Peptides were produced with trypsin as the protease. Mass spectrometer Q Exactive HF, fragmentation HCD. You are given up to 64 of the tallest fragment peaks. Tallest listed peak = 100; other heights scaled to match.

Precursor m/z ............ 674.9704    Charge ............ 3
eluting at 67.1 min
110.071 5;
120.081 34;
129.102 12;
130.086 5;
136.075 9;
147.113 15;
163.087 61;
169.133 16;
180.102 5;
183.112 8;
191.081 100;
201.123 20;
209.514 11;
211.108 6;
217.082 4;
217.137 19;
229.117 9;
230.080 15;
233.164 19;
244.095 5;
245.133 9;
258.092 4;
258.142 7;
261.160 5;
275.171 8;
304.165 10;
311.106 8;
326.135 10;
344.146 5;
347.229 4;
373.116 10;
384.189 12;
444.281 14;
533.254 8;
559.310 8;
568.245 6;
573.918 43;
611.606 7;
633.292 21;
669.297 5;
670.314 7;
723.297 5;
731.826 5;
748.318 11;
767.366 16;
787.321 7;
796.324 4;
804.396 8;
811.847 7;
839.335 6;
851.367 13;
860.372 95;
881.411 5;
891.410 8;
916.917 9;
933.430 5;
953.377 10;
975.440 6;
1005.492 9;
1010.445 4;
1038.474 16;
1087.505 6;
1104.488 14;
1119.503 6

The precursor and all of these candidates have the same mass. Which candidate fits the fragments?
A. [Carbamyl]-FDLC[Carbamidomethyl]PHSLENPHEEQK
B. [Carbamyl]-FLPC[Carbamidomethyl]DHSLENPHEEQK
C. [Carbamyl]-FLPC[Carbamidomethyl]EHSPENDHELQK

B, which is [Carbamyl]-FLPC[Carbamidomethyl]DHSLENPHEEQK. b and y ions that find a matching peak: 10 for A, 14 for B and 8 for C.

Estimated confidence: fairly confident, 90%
Ions assigned: 110.071 Imm-H, 120.081 Imm-F, 129.102 y1-18, 130.086 y1-17, 147.113 y1, 163.087 a1, 183.112 internal SL-18, 191.081 b1, 201.123 internal SL, 244.095 internal EN, 258.092 internal PC[Carbamidomethyl], 258.142 y2-17, 275.171 y2, 304.165 b2, 373.116 internal PC[Carbamidomethyl]D, 384.189 y6^2+, 533.254 y4, 573.918 y14^3+, 669.297 precursor-17^3+, 670.314 y5, 731.826 y12^2+, 767.366 y6, 811.847 y13^2+, 851.367 y14-18^2+, 860.372 y14^2+, 881.411 y7, 916.917 y15^2+, 1010.445 y8